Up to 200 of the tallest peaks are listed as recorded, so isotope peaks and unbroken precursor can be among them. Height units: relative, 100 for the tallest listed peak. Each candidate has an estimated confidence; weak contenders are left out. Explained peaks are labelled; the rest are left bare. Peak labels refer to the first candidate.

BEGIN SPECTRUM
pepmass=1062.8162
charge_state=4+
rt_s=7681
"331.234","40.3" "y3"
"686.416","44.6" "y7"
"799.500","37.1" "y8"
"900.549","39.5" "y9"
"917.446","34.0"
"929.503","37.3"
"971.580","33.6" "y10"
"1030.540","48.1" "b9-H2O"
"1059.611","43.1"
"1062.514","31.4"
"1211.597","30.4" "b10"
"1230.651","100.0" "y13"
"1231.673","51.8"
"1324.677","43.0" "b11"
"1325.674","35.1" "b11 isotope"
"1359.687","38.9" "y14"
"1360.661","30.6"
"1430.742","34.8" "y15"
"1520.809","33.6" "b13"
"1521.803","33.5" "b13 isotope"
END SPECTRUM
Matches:
- EKFTSLLNDYLPVPDVKDYIVTPAVAEN[Deamidated]GSATLGNLALAK: 85%
- something unlisted: 15%
Modifications: deamidation on N28
Chemical formula: C193H307N45O62
Monoisotopic mass: 4247.2253 Da
Precursor error: +2.4 ppm
Explained intensity: 72%
From protein: Fructokinase (scrK, Q07211)
Order taken from the database: E1-Y10, P12-V13, P14-V25, N28-S30, G34-A37, L38-K40

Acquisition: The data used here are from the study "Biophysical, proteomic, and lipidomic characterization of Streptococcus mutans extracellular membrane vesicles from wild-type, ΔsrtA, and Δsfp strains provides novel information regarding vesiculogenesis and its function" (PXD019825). The sample was taken from Streptococcus mutans serotype C. Recorded for this sample: material: cytoplasmic membrane; medium: Terleckyj defined medium; genotype: srtA deletion. Protein cleavage by trypsin. Acquisition was done on Q Exactive HF.